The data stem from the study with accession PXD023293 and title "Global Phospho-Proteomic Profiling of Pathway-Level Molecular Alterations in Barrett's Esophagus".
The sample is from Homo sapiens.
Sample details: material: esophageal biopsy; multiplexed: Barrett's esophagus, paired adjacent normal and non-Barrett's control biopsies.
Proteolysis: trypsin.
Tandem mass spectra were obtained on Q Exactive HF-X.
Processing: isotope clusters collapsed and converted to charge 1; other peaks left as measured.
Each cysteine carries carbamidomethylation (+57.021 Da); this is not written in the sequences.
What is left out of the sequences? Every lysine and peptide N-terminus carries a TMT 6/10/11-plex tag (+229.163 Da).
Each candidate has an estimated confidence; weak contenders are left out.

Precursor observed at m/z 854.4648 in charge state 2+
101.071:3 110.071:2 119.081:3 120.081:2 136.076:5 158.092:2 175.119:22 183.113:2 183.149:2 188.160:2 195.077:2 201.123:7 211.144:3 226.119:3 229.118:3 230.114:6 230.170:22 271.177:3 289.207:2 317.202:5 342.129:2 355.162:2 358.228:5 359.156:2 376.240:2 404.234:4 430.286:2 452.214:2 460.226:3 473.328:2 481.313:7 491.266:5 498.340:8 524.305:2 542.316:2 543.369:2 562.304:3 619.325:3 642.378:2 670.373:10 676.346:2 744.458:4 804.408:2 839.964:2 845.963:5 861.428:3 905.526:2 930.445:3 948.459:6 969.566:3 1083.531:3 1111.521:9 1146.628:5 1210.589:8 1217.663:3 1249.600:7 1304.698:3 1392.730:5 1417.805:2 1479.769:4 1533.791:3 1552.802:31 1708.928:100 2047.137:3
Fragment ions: imm Q 101.071; imm Y 136.076; y1-NH3 158.092; y1 175.119; tag ion 230.170; y2-NH3 271.177; a1 289.207; b1 317.202; a2 376.240; b2 404.234; y4-NH3 481.313; b3 491.266; y4 498.340; b4 562.304; b5 619.325; b6 676.346; b7 804.408; b8 861.428; b9-H2O 930.445; b9 948.459; a10 1083.531; b10 1111.521; y11 1146.628; b11 1210.589; y12 1217.663; y13 1304.698
Rank 1: SSSAGGQGSYVPLLR
How sure: 0.99
Modifications: only the fixed ones; Molecular formula: C71[13C]4H123N20[15N]O24; Monoisotopic mass: 1706.9154 Da; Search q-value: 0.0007; Measured neutral mass: 1706.915 Da; Residues the ladder does not order: P12-L14